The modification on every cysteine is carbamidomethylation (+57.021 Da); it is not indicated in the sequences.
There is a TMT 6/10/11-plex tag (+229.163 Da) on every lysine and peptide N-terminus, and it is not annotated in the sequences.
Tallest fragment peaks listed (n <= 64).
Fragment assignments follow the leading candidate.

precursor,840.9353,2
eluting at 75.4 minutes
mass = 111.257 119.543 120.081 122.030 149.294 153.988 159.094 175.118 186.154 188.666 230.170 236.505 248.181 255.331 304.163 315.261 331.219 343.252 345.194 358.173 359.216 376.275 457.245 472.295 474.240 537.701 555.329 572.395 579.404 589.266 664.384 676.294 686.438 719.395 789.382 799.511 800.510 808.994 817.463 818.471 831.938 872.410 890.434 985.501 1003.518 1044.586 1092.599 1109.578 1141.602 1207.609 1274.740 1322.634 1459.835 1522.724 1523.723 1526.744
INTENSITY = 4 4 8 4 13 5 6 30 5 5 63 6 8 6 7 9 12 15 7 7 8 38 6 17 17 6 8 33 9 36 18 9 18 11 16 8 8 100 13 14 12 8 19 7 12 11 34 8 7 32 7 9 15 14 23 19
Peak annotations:
175.118	y1
304.163	y2
1092.599	y10
1322.634	y12
359.216	b1
474.240	b2
589.266	b3
676.294	b4
789.382	b5
890.434	b6
1003.518	b7
1207.609	b9
358.173	y3-NH3
457.245	y4-NH3
872.410	b6-H2O
985.501	b7-H2O
331.219	a1
831.938	prec-H2O++
120.081	immonium F
230.170	tag ion
ID: EDDSLTIFGVAER
Chance of being right: 99%
PTMs: only the fixed ones
Matched intensity: 41%
Bonds covered: 10 of 12
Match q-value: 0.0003
Measured neutral mass: 1679.856 Da
Stretches of unproven order: F8-G9, V10-A11

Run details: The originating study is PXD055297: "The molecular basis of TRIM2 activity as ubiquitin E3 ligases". The study covers Homo sapiens and Mus musculus. The sample: method: TMT isobaric labelling, high pH reversed-phase fractionation, nanoLC-MS/MS DDA; fraction: fraction 7. enzyme=trypsin. Ion dissociation was performed by HCD.